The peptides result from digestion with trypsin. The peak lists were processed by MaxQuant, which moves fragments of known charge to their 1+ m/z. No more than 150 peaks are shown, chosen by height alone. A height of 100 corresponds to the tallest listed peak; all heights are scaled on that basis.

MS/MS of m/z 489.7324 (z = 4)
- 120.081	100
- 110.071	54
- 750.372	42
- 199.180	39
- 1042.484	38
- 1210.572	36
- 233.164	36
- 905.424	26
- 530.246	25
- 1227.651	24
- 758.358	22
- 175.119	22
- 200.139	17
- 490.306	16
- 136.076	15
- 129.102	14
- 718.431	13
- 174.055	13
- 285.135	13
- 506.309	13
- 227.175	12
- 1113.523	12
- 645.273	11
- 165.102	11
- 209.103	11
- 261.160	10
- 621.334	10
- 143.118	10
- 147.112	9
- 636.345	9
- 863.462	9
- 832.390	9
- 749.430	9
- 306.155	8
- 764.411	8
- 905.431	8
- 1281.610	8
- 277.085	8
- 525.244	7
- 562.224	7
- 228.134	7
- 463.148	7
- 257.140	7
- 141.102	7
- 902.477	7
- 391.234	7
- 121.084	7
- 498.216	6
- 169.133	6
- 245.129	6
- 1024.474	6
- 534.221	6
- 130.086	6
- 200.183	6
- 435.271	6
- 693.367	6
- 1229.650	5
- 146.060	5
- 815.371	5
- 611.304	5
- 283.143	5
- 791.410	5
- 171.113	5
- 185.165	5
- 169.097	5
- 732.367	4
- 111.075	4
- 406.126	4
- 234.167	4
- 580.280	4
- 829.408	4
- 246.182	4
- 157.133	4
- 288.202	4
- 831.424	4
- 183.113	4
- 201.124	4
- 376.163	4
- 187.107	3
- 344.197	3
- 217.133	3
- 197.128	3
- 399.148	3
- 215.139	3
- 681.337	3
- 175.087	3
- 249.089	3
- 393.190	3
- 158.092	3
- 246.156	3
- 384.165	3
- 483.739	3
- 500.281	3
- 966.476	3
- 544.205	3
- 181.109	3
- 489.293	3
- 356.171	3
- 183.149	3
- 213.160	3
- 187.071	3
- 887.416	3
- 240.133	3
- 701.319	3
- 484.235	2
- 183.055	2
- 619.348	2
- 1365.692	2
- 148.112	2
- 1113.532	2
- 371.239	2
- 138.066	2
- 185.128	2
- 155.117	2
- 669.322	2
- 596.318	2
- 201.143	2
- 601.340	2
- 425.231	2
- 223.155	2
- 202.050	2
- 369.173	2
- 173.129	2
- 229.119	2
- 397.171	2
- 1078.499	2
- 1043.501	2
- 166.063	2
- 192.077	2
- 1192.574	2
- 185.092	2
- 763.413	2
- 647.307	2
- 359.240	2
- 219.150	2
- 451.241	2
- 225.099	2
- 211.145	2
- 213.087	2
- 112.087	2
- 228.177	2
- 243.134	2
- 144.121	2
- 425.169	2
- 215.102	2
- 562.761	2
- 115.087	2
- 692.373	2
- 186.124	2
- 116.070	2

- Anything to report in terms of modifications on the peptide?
  Yes, the peptide has oxidation on M1 and dioxidation on W15.

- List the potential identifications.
  #1 M[Oxidation]EEGVLAPAHFLDHW[Dioxidation]R - high, 90%

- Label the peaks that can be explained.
  - 175.119: y1 +R
- 393.190: y2 +W[Dioxidation]
- 530.246: y3 +H
- 645.273: y4 +D
- 758.358: y5 +L
- 905.424: y6 +F
- 1042.484: y7 +H
- 1113.523: y8 +A
- 1210.572: y9 +P
- 1281.610: y10 +A
- 277.085: b2 +M[Oxidation]E
- 406.126: b3 +E
- 463.148: b4 +G
- 158.092: y1-NH3
- 376.163: y2-NH3
- 887.416: y6-H2O
- 1024.474: y7-H2O
- 213.087: b2-CH4SO
- 399.148: b4-CH4SO
- 498.216: b5-CH4SO
- 544.205: b5-H2O
- 611.304: b6-CH4SO
- 249.089: a2
- 141.102: int AP-CO
- 157.133: int LA-CO
- 169.097: int AP
- 181.109: int AH-CO
- 185.128: int LA
- 185.165: int VL-CO
- 187.071: int EG
- 201.124: int LD-CO
- 209.103: int AH
- 213.160: int VL
- 229.119: int LD
- 233.164: int FL-CO
- 240.133: int APA
- 257.140: int HF-CO
- 261.160: int FL
- 285.135: int HF
- 306.155: int PAH
- 356.171: int AHF
- 681.337: int PAHFLD
- 110.071: imm(H)
- 112.087: imm(R-NH3)
- 120.081: imm(F)
- 111.075: imm(H) isotope
- 121.084: imm(F) isotope
- 234.167: int FL-CO isotope

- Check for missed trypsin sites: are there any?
  Zero missed sites.